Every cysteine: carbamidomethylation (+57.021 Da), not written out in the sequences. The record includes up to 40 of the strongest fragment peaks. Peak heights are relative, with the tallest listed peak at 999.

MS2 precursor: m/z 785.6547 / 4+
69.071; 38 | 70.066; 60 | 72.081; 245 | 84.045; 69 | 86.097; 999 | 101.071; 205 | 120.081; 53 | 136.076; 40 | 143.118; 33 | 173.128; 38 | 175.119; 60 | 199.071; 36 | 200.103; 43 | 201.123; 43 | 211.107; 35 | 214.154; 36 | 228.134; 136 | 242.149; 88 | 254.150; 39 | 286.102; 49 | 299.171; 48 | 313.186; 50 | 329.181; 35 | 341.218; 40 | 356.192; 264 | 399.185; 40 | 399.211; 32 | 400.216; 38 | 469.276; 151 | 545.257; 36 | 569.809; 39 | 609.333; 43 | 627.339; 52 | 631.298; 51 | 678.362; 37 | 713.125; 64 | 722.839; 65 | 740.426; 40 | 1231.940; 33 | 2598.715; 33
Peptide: INQIGTISESIQAVQLAQSNGWGIMTSHR
Conf.: 0.90
Formula: C134H219N41O44S | Theoretical neutral mass: 3138.5880 Da | Error: +0.5 ppm | Intensity explained: 82% | Backbone bonds with an ion: 9 of 28 | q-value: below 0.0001 | Protein match: phosphopyruvate hydratase (CNAG_03072, J9VGV0) | Position in protein: 346-374 | Observed mass: 3138.590 Da | Order not shown by the fragments: I1-N2, G5-T6, S8-L16, A17-I24, M25-T26, S27-H28
Labelled peaks: 86.097 = immonium L/I, 356.192 = b3, 72.081 = immonium V, 101.071 = immonium Q, 469.276 = b4, 228.134 = b2, 242.149 = int(QI), 84.045 = immonium E-H2O, 722.839 = y13++, 175.119 = y1, 627.339 = b6, 631.298 = y5, 313.186 = int(IQA), 299.171 = int(QIG), 609.333 = b6-H2O, 201.123 = int(IS), 200.103 = int(QA), 740.426 = b7, 341.218 = int(VQL), 400.216 = int(QIGT), 173.128 = int(IS-CO), 214.154 = int(QI-CO), 329.181 = int(SIQ), 211.107 = y5+++, 399.211 = y3

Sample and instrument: The sample material stems from Cryptococcus neoformans VNI. Sample conditions: strain: clinical isolate 2807 (VNI); material: cytoplasmic protein extract of yeast cells; medium: minimal medium. For digestion, trypsin was used. These spectra were measured on Q Exactive HF.